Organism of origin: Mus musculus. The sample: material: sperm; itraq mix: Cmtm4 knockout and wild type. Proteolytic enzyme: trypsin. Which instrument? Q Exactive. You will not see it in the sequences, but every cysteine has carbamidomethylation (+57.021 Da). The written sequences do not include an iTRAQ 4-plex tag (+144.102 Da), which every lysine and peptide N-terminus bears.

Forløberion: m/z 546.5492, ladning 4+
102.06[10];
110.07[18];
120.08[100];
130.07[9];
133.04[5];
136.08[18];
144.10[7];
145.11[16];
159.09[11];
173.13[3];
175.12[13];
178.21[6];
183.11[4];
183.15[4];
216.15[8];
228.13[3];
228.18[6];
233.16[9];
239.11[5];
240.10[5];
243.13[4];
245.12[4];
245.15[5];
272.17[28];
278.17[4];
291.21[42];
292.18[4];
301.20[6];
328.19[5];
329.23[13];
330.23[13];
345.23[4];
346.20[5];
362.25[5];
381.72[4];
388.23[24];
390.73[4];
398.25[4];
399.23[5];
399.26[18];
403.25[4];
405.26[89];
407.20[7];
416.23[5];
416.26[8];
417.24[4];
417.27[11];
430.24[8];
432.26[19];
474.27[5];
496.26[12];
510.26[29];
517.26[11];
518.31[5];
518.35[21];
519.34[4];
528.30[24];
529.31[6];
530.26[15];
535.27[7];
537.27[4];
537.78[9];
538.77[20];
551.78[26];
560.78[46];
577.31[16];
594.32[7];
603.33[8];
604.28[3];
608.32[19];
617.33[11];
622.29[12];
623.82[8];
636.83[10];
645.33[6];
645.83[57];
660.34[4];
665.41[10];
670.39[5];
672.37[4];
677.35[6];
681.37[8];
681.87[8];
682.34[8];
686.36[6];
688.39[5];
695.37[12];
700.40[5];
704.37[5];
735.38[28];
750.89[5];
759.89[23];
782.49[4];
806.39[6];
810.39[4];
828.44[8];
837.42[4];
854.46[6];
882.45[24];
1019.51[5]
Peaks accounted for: 291.21 is y1 +K | 405.26 is y2 +N | 518.35 is y3 +L | 665.41 is y4 +F | 292.18 is b1 +F | 407.20 is b2 +D | 622.29 is b4 +SQ | 735.38 is b5 +L | 882.45 is b6 +F | 1019.51 is b7 +H | 510.26 is b7^2+ | 560.78 is b8^2+ +T | 617.33 is b9^2+ +I | 645.83 is b10^2+ +G | 695.37 is b11^2+ +V | 759.89 is b12^2+ +E | 388.23 is y2-NH3 | 604.28 is b4-H2O | 551.78 is b8-H2O^2+ | 608.32 is b9-H2O^2+ | 636.83 is b10-H2O^2+ | 686.36 is b11-H2O^2+ | 750.89 is b12-H2O^2+ | 854.46 is a6 | 228.13 is internal-LN | 239.11 is internal-HT | 399.23 is internal-IGVE | 102.06 is Imm-E | 110.07 is Imm-H | 120.08 is Imm-F | 145.11 is tag ion
Candidate peptides:
  FDSQLFHTIGVEFLNK, high
Elemental formula: C97[13C]6H155N23[15N]2O27
Precursor mass error: +0.5 ppm
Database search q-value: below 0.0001
Precursor neutral mass: 2182.168 Da